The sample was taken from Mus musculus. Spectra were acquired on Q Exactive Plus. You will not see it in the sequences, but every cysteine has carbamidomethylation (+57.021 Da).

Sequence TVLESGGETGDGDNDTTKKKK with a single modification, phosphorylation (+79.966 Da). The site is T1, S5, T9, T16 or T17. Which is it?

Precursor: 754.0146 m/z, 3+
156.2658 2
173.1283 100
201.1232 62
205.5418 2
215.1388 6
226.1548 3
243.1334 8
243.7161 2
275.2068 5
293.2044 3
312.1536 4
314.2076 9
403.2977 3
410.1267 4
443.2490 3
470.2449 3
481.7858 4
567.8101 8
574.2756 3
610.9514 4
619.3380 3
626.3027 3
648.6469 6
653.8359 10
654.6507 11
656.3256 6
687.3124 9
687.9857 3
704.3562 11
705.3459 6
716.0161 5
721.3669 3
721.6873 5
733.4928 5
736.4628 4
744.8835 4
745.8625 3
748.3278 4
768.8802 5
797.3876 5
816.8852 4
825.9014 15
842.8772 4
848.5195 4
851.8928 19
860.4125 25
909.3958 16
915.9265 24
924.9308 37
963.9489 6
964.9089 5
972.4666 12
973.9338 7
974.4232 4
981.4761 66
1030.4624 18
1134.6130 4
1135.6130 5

The modified residue is S5: TVLES(ph)GGETGDGDNDTTKKKK. ion(s): b2 at 201.1232, y17(2+) at 909.3958 and y19(2+) at 1030.4624 | fits: S5 | does not fit: T1. On the basis of y13(2+) at 704.3562, y15(2+) at 797.3876 and y16(2+) at 825.9014, the site that fits is S5, not T9. When tested against y12(2+) at 653.8359, y13(2+) at 704.3562 and y16(2+) at 825.9014, the placement at S5 holds and the placement at T16 does not.

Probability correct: 0.99
Identified fragments: 275.2068 (y2); 403.2977 (y3); 733.4928 (y6); 848.5195 (y7); 481.7858 (y8(2+)); 1134.6130 (y10); 567.8101 (y10(2+)); 653.8359 (y12(2+)); 704.3562 (y13(2+)); 768.8802 (y14(2+)); 797.3876 (y15(2+)); 825.9014 (y16(2+)); 909.3958 (y17(2+)); 1030.4624 (y19(2+)); 687.3124 (y19(3+)); 201.1232 (b2); 314.2076 (b3); 443.2490 (b4); 816.8852 (y16-18(2+)); 860.4125 (y17-98(2+)); 924.9308 (y18-98(2+)); 964.9089 (y18-18(2+)); 981.4761 (y19-98(2+)); 173.1283 (a2); 215.1388 (internal LE-28); 243.1334 (internal LE); 410.1267 (internal LES(ph)); 1135.6130 (y10 M+1)